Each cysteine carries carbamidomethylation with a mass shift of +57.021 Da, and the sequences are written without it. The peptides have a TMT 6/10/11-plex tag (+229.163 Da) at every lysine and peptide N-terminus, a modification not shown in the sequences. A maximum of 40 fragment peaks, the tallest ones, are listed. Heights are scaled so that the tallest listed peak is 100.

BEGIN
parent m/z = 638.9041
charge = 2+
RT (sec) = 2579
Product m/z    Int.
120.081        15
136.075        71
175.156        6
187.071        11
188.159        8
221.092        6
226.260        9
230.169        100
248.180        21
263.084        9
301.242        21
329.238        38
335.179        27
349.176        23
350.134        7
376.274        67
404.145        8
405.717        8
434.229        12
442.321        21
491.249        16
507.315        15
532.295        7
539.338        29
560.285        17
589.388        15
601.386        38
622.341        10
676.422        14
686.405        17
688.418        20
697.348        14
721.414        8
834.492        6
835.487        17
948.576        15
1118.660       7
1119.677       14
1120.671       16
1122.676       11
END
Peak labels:
mz,ion
376.274,y1
601.386,y3
688.418,y4
835.487,y5
948.576,y6
329.238,b1
442.321,b2
589.388,b3
676.422,b4
301.242,a1
120.081,imm. F
230.169,cleaved tag
Peptide matches:
- VIFSPQK	99%
Modifications: only the fixed ones; Formula: C55[13C]8H103N11[15N]2O14; Calculated mass: 1275.7957 Da; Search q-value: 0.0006; Protein: Vacuolar protein sorting-associated protein 33B (VPS33B, Q9H267); Location: 113-119; Taxon: Homo sapiens; Measured neutral mass: 1275.794 Da

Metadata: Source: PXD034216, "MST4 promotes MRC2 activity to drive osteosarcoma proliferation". Organism of origin: Homo sapiens. The digestion used trypsin. Spectra from Orbitrap Fusion, fragmentation method HCD.